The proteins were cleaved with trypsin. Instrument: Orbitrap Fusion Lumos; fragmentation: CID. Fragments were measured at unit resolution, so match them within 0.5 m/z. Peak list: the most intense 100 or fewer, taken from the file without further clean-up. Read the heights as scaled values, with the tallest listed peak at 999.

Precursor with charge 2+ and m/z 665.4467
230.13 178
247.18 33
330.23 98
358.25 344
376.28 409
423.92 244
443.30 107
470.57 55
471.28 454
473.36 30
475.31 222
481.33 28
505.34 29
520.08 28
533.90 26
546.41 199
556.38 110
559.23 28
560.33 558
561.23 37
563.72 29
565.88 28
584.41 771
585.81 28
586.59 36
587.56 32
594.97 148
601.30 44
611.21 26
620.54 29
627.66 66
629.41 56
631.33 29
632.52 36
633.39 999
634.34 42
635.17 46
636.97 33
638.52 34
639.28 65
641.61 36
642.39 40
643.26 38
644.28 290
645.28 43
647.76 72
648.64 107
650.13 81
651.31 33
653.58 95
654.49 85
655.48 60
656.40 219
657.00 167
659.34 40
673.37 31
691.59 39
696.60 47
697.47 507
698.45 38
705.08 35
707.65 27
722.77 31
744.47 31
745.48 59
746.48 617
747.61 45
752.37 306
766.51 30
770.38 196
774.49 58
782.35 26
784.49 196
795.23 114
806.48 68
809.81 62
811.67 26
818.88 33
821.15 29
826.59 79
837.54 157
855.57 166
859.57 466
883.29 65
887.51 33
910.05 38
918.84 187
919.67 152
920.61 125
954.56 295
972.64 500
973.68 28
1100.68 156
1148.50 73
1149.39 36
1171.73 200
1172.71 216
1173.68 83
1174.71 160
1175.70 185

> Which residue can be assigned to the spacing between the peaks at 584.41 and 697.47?
Observed difference: 113.06. Matching residue: leucine or isoleucine (L/I). Residue mass: 113.08.

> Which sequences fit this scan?
(+229.16)-QLLISAVK(+229.16) [99%]

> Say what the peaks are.
a1	330.23
b1	358.25
y1	376.28
a2	443.30
b2	471.28
y2	475.31
y3	546.41
a3	556.38
b3	584.41
y4	633.39
y4 M+1	634.34
prec-H2O++	656.40
b4	697.47
b4 M+1	698.45
y5	746.48
y5 M+1	747.61
b5-H2O	766.51
b5	784.49
b6-H2O	837.54
b6	855.57
y6	859.57
b7	954.56
y7	972.64
y7 M+1	973.68

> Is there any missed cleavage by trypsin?
Zero.